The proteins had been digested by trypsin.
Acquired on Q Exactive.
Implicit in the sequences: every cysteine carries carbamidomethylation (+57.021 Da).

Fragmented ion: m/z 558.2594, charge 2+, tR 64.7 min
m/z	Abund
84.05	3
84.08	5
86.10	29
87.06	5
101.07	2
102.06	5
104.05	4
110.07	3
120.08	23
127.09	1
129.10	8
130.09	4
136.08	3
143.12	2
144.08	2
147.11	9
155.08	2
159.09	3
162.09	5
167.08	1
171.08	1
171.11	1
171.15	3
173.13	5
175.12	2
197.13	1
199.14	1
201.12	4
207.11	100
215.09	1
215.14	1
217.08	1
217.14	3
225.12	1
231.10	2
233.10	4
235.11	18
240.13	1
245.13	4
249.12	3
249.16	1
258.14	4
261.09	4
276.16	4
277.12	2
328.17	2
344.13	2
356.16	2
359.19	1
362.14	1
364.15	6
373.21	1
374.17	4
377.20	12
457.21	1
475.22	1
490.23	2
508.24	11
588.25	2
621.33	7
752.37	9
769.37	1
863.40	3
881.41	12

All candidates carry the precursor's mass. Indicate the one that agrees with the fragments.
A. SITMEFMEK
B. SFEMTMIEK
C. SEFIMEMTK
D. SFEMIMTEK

Choose D, SFEMIMTEK. Matched fragment ions of the b and y series: 3 for A, 7 for B, 5 for C and 9 for D.

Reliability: 0.99
What each peak is:
- 84.05: imm. E-18
- 84.08: imm. K-17
- 86.10: imm. L/I
- 102.06: imm. E
- 104.05: imm. M
- 120.08: imm. F
- 129.10: y1-18
- 130.09: y1-17
- 147.11: y1
- 207.11: a2
- 215.09: internal-MT-18
- 217.14: internal-MI-28
- 231.10: internal-TE
- 233.10: internal-MT
- 235.11: b2
- 245.13: internal-MI
- 249.12: internal-FE-28
- 258.14: y2-18
- 261.09: internal-EM
- 276.16: y2
- 277.12: internal-FE
- 344.13: internal-MTE-18
- 356.16: internal-EMI-18
- 359.19: y3-18
- 362.14: internal-MTE
- 364.15: b3
- 374.17: internal-EMI
- 377.20: y3
- 475.22: internal-IMTE
- 490.23: y4-18
- 508.24: y4
- 621.33: y5
- 752.37: y6
- 863.40: y7-18
- 881.41: y7